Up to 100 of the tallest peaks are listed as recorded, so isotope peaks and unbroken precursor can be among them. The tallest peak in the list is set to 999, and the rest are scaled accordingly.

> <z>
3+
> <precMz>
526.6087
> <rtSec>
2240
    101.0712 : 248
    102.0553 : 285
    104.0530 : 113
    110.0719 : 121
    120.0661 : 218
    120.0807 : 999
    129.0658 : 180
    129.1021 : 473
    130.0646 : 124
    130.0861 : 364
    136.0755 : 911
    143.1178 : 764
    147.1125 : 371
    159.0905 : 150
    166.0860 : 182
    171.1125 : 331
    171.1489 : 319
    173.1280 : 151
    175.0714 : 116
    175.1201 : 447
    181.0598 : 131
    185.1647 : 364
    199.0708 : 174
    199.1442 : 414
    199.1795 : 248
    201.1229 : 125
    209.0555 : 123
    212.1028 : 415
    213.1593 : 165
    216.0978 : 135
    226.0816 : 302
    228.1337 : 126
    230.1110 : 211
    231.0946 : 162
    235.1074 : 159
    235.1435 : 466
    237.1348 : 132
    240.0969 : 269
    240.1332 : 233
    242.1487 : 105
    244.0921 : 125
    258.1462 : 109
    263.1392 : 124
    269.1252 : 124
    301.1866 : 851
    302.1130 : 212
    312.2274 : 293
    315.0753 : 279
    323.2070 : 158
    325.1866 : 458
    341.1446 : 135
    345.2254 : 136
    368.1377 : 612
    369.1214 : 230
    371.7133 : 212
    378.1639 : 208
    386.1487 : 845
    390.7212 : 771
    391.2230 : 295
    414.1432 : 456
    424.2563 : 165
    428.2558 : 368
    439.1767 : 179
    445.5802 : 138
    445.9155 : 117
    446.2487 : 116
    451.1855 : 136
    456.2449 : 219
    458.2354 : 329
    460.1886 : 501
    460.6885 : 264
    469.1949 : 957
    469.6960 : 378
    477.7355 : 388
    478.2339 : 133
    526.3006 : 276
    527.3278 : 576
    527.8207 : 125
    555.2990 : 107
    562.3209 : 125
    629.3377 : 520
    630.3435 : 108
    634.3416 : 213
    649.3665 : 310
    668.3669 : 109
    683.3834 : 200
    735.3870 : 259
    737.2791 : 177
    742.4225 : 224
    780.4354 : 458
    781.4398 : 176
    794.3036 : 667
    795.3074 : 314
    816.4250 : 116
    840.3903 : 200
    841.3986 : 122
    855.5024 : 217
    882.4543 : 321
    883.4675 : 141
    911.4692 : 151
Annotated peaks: 175.1201 y1 | 458.2354 y4 | 683.3834 y6 | 780.4354 y7 | 390.7212 y7++ | 911.4692 y8 | 456.2449 y8++ | 562.3209 y10++ | 445.5802 y12+++ | 244.0921 b2 | 341.1446 b3 | 226.0816 b2-H2O | 102.0553 a1 | 216.0978 a2 | 104.0530 immonium M | 391.2230 y7++ iso1 | 445.9155 y12+++ iso1 | 446.2487 y12+++ iso2 | 781.4398 y7 iso1
First choice: ENPNLVMPPKPADR
Conf.: 90%
Molecular formula: C68H112N20O21S
Monoisotopic mass: 1576.8032 Da
Mass error: +0.7 ppm
Share of listed intensity explained: 16%
Bonds covered: 8 of 13
Precursor neutral mass: 1576.804 Da
Order not fixed by the main ion series: E1-N2, L5-V6, P9-K10, P11-D13

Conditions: The biological source of the sample is Homo sapiens. Recorded for this sample: strain: HEK293T; material: cell lysate; extract: anti-FLAG immunoprecipitate, 3×FLAG peptide eluate; time: 48 h after transfection. Digestion of the proteins employed trypsin. Recorded with HCD fragmentation (instrument: Q Exactive HF).